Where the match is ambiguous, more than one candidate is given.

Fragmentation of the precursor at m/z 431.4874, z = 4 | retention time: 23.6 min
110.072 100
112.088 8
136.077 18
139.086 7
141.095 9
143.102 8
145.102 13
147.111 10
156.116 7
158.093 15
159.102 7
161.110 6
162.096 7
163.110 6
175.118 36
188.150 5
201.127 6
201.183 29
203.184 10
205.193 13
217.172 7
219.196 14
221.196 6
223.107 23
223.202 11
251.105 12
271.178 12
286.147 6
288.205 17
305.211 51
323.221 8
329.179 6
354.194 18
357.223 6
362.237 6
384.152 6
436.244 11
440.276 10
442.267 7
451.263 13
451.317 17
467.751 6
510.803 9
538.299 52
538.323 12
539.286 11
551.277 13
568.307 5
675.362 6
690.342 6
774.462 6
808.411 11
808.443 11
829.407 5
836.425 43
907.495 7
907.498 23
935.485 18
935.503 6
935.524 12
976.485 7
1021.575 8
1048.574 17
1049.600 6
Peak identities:
H immonium: 110.072
R-NH3 immonium: 112.088
Y immonium: 136.077
y1-NH3: 158.093
y1: 175.118
SY-CO internal: 223.107
SY internal: 251.105
y2-NH3: 271.178
y2: 288.205
whole tag: 305.211
y5-H2O++: 329.179
b3++: 354.194
y3: 451.263
y4: 538.299
b2: 551.277
y5: 675.362
b3-NH3: 690.342
b4: 836.425
a5: 907.498
b5: 935.485
b6: 1048.574
Proposed peptide: (+304.21)-MDREVLHSYLR, 99%
Elemental formula: C68[13C]7H123N22[15N]O21S
Calculated mass: 1721.9190 Da
Bonds covered: 9 of 10
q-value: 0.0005
Order not shown by the fragments: M1-D2

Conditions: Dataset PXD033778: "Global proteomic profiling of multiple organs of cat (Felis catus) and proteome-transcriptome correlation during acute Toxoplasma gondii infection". The sample originates from Felis catus. Recorded for this sample: time: 7 days post-infection. Protein digestion was performed with trypsin. The experiment used TripleTOF 5600 as its mass spectrometer.